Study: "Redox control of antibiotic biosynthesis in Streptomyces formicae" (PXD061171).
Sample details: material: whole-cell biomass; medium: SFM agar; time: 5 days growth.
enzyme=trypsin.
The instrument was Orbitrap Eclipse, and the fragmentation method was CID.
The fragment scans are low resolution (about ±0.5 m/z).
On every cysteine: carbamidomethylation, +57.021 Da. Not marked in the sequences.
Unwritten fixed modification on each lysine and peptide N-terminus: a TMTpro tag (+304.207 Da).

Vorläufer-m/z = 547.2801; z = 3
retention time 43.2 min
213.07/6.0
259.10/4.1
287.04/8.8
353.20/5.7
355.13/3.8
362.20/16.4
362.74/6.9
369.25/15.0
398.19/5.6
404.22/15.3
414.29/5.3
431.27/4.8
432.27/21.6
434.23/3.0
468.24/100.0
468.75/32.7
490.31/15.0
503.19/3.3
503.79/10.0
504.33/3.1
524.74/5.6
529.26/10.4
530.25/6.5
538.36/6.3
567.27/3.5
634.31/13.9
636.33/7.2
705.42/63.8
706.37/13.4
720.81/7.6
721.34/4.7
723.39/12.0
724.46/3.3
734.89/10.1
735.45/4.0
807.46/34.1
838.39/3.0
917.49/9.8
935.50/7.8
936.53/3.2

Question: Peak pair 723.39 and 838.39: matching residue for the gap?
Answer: The gap is 115.00, which matches aspartate (D), residue mass 115.03.

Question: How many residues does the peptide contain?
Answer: The peptide has 12 residues.

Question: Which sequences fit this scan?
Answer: EAEAPDPEQPPR
Reliability: 99%
Other possibilities: n/a

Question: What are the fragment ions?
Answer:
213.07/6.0 ?
259.10/4.1 ?
287.04/8.8 ?
353.20/5.7 ?
355.13/3.8 ?
362.20/16.4 y(6)++
362.74/6.9 ?
369.25/15.0 y(3)
398.19/5.6 ?
404.22/15.3 ?
414.29/5.3 ?
431.27/4.8 ?
432.27/21.6 ?
434.23/3.0 b(1)
468.24/100.0 y(8)++
468.75/32.7 ?
490.31/15.0 ?
503.19/3.3 ?
503.79/10.0 y(9)++
504.33/3.1 ?
524.74/5.6 ?
529.26/10.4 ?
530.25/6.5 ?
538.36/6.3 ?
567.27/3.5 ?
634.31/13.9 b(3)
636.33/7.2 b(9)++
705.42/63.8 b(4)
706.37/13.4 b(4) isotope
720.81/7.6 ?
721.34/4.7 ?
723.39/12.0 y(6)
724.46/3.3 ?
734.89/10.1 ?
735.45/4.0 ?
807.46/34.1 ?
838.39/3.0 y(7)
917.49/9.8 b(6)
935.50/7.8 y(8)
936.53/3.2 y(8) isotope

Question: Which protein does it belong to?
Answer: Inosine-5'-monophosphate dehydrogenase (KY5_7545, A0A291QM70), residues 60 to 71.

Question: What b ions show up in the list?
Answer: b1, b3, b4, b6 and b9.

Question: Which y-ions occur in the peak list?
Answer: y3, y6, y7, y8 and y9.